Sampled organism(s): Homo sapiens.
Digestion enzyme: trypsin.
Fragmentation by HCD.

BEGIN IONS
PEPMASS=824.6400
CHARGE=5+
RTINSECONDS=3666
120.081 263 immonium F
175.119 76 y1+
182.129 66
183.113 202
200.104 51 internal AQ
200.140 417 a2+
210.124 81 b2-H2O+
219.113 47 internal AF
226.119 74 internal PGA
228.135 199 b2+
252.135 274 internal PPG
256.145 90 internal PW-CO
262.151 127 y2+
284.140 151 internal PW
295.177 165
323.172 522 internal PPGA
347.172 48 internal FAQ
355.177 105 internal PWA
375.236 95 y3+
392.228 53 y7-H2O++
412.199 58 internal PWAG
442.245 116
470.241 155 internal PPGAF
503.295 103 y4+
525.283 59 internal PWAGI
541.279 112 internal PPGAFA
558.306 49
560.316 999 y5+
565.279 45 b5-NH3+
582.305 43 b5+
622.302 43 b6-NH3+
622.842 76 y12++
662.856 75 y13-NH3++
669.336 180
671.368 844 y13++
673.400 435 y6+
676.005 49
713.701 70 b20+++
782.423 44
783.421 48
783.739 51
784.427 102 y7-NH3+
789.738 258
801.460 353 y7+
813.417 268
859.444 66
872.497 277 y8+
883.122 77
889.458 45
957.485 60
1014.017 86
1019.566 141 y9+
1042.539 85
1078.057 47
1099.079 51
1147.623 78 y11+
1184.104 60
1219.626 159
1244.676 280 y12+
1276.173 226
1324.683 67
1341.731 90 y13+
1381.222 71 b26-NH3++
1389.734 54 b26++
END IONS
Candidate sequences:
1. QVPWAGIGAM(+15.99)PALHTLNLDHNLIDALPPGAFAQLGQLSR - very likely
Molecular formula: C186H292N52O52S
Theoretical neutral mass: 4118.1524 Da
Mass error: +2.7 ppm
Explained intensity: 74%
Backbone bonds with an ion: 15 of 38